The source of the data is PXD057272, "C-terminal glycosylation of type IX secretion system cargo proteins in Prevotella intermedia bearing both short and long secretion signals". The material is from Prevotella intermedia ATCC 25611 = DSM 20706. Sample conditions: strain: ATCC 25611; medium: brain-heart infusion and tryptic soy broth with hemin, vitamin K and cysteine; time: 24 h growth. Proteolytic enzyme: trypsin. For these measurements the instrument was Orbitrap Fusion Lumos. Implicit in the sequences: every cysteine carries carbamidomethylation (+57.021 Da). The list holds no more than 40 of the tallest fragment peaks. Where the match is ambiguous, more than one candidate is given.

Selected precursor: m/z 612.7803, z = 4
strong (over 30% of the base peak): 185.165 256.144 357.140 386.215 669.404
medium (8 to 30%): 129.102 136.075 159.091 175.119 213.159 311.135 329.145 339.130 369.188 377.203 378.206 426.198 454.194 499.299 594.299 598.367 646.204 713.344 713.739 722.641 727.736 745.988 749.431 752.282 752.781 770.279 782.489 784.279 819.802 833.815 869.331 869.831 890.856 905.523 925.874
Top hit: IVASGDDYSDGEQQYLAVLPNR + a calcium ion in place of two protons (+37.947 Da) (site open) [possible, 40%]
Measured neutral mass: 2447.092 Da
Marked peaks:
  136.075 immonium Y
  175.119 y1
  185.165 a2
  213.159 b2
  369.188 y3-NH3
  386.215 y3
  499.299 y4
  598.367 y5
  669.404 y6
  713.344 y12++
  782.489 y7